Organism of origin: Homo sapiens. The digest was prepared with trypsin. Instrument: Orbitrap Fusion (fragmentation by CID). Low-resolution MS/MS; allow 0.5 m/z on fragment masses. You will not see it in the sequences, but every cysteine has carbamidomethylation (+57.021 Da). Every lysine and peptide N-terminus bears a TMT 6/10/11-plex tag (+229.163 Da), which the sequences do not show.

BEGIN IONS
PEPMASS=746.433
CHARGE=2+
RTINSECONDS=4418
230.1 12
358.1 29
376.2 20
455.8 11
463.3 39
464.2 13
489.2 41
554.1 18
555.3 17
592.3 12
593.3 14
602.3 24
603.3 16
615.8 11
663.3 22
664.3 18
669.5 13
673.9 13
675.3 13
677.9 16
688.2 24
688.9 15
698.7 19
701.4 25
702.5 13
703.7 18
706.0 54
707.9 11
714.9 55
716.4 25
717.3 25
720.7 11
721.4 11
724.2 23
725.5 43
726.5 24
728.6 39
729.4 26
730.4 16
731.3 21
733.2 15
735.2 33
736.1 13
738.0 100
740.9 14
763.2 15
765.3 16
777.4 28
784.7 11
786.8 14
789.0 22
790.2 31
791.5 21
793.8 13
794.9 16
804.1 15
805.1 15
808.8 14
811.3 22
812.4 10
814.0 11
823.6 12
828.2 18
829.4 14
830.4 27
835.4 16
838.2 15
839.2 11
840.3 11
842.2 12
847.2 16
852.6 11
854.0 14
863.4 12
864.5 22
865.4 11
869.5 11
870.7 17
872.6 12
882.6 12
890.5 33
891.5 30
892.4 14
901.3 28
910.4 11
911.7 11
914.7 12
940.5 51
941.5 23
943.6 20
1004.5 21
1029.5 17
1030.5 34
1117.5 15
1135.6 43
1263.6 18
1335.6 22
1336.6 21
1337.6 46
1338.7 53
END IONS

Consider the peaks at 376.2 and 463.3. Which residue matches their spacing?
The spacing of 87.1 matches serine (S), whose residue mass is 87.0.

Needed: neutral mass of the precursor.
(m/z − 1.00728) × 2 = 1490.851 Da.

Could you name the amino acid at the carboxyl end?
Residue: lysine (K).

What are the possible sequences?
QMINLAESK
Probability: 99%
Other candidates: nothing close

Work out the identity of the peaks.
376.2: y1, 463.3: y2, 592.3: y3, 663.3: y4, 890.5: y6, 358.1: b1, 489.2: b2, 602.3: b3, 716.4: b4, 1029.5: b7, 1117.5: y8-NH3, 464.2: y2 M+1